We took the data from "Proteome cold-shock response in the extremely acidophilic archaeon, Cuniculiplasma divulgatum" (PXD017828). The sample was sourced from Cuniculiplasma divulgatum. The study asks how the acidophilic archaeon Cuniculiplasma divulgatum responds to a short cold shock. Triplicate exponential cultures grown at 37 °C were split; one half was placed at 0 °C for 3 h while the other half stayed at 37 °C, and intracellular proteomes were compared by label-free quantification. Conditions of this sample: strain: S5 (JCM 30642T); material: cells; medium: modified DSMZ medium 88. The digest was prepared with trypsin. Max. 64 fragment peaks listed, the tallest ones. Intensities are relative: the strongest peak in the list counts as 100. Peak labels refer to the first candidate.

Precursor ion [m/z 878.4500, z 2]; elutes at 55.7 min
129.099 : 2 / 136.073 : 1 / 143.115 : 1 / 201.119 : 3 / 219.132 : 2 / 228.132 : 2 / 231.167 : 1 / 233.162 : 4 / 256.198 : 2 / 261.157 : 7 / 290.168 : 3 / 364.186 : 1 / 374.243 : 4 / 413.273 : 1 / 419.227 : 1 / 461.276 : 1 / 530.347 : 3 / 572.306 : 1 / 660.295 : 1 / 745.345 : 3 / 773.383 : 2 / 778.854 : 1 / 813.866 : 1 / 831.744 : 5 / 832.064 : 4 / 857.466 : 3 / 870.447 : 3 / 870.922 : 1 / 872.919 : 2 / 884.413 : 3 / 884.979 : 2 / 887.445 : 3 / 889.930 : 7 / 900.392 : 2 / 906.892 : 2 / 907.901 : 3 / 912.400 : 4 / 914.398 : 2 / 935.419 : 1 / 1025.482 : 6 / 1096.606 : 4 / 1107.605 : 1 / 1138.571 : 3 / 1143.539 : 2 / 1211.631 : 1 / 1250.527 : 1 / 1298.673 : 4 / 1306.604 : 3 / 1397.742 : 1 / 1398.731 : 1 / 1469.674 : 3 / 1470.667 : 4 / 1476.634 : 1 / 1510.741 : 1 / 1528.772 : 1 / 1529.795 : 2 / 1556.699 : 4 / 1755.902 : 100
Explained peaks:
1755.902: precursor
1096.606: y10
1298.673: y12
870.447: b8
773.383: y7
228.132: b2
1211.631: y11
1528.772: y14
1397.742: y13
1510.741: b14
660.295: b6
Candidates, best first:
1. QVMVSDPIISDEPVAR, fairly high
Modified residues: none
Chemical formula: C75H126N20O26S
Mass error: -1.0 ppm
Explained intensity: 50%
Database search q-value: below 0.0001
Organism: Cuniculiplasma divulgatum
Observed mass: 1754.885 Da